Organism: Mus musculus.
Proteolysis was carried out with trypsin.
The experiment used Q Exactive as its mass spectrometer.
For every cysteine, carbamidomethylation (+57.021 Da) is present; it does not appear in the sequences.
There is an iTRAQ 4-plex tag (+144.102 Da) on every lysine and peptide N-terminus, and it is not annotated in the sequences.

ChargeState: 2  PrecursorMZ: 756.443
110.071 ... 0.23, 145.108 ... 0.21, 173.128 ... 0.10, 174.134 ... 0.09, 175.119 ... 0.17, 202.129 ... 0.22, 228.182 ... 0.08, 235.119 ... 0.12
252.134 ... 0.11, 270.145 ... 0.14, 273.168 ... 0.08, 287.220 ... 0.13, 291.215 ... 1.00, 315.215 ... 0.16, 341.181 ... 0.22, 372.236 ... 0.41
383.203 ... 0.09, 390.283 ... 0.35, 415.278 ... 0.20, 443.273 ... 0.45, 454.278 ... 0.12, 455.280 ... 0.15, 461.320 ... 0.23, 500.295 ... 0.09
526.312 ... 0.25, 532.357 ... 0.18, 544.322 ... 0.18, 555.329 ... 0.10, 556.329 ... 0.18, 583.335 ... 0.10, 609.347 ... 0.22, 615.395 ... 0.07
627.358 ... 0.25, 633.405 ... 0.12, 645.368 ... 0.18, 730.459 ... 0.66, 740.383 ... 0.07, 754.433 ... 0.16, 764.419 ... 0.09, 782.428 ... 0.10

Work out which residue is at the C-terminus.
K, that is, lysine.

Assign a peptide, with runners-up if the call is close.
GLGATTHPTAAVK (99%)

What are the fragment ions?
[(110.071, "immonium H"), (145.108, "whole tag"), (174.134, "a1"), (202.129, "b1"), (235.119, "internal HP"), (252.134, "internal PTA-H2O"), (270.145, "internal PTA"), (287.220, "a2"), (291.215, "y1"), (315.215, "b2"), (341.181, "internal PTAA"), (372.236, "b3"), (390.283, "y2"), (415.278, "a4"), (443.273, "b4"), (461.320, "y3"), (526.312, "b5-H2O"), (532.357, "y4"), (544.322, "b5"), (615.395, "y5-H2O"), (627.358, "b6-H2O"), (633.405, "y5"), (645.368, "b6"), (730.459, "y6"), (754.433, "a7"), (764.419, "b7-H2O"), (782.428, "b7")]

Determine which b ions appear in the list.
b1, b2, b3, b4, b5, b6 and b7.

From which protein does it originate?
Hexokinase-2 (Hk2, O08528), residues 50 to 62.

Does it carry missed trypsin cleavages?
Zero missed sites.